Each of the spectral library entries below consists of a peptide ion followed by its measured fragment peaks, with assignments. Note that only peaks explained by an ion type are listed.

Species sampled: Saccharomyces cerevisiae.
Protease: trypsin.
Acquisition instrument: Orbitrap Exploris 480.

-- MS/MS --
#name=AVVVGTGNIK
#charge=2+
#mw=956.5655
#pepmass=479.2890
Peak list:
m/z 129.102 (I 83) y1-H2O
m/z 130.086 (I 25) y1-NH3
m/z 143.118 (I 866) a2
m/z 147.113 (I 74) y1
m/z 159.077 (I 27) internal GT
m/z 171.113 (I 796) b2
m/z 171.149 (I 342) internal VV-CO
m/z 199.145 (I 127) internal VV
m/z 260.198 (I 49) y2
m/z 270.181 (I 281) b3
m/z 273.119 (I 20) internal TGN
m/z 330.142 (I 61) internal GTGN
m/z 335.697 (I 18) y7-H2O(2+)
m/z 357.213 (I 21) y3-NH3
m/z 374.241 (I 41) y3
m/z 414.234 (I 24) y4-NH3
m/z 431.262 (I 101) y4
m/z 514.299 (I 54) y5-H2O
m/z 515.288 (I 18) y5-NH3
m/z 532.305 (I 104) y5
m/z 572.306 (I 24) y6-NH3
m/z 589.331 (I 1000) y6
m/z 670.387 (I 52) y7-H2O
m/z 671.372 (I 29) y7-NH3
m/z 688.399 (I 731) y7
m/z 769.453 (I 42) y8-H2O
m/z 787.468 (I 498) y8
Conf.: 99%

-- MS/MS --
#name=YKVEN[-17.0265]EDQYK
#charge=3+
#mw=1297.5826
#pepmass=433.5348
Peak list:
m/z 101.071 (I 45) imm(Q)
m/z 101.108 (I 19) imm(K)
m/z 102.055 (I 297) imm(E)
m/z 129.102 (I 611) y1-H2O
m/z 130.086 (I 157) y1-NH3
m/z 136.076 (I 1000) imm(Y)
m/z 147.113 (I 215) y1
m/z 201.125 (I 47) internal VE-CO
m/z 227.066 (I 38) internal EN[-17.0265]
m/z 229.118 (I 30) internal VE
m/z 244.094 (I 46) internal DQ
m/z 275.138 (I 84) b2-NH3
m/z 292.130 (I 28) internal QY
m/z 292.165 (I 105) b2
m/z 310.176 (I 145) y2
m/z 373.224 (I 18) b3-H2O
m/z 391.237 (I 41) b3
m/z 420.224 (I 66) y3-H2O
m/z 421.208 (I 223) y3-NH3
m/z 438.232 (I 56) y3
m/z 454.231 (I 18) internal KVEN[-17.0265]
m/z 470.151 (I 21) internal N[-17.0265]EDQ
m/z 520.275 (I 78) b4
m/z 536.239 (I 36) y4-NH3
m/z 553.261 (I 109) y4
m/z 559.255 (I 31) y9-H2O(2+)
m/z 568.272 (I 52) y9(2+)
m/z 617.290 (I 30) b5
m/z 664.296 (I 103) y5-H2O
m/z 682.306 (I 61) y5
m/z 761.312 (I 32) y6-H2O
m/z 779.328 (I 33) y6
m/z 890.359 (I 31) y7-H2O
m/z 908.367 (I 52) y7
m/z 989.433 (I 21) b8
m/z 1007.428 (I 33) y8
Conf.: 90%

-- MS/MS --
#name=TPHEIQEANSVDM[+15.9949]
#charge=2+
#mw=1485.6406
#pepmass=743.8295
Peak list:
m/z 101.071 (I 68) imm(Q)
m/z 110.072 (I 83) imm(H)
m/z 166.053 (I 523) y1
m/z 217.082 (I 198) y2-CH4SO
m/z 263.070 (I 301) y2-H2O
m/z 267.108 (I 169) internal HE
m/z 281.081 (I 1000) y2
m/z 318.156 (I 74) b3-H2O
m/z 336.166 (I 120) b3
m/z 380.197 (I 104) internal HEI
m/z 453.722 (I 142) b8(2+)
m/z 465.210 (I 234) b4
m/z 545.249 (I 146) b10-H2O(2+)
m/z 578.295 (I 163) b5
m/z 706.354 (I 180) b6
m/z 835.395 (I 214) b7
m/z 906.434 (I 236) b8
m/z 1002.466 (I 77) b9-H2O
m/z 1020.478 (I 86) b9
m/z 1089.502 (I 119) b10-H2O
m/z 1107.502 (I 207) b10
m/z 1188.565 (I 102) b11-H2O
m/z 1206.588 (I 69) b11
Conf.: 99%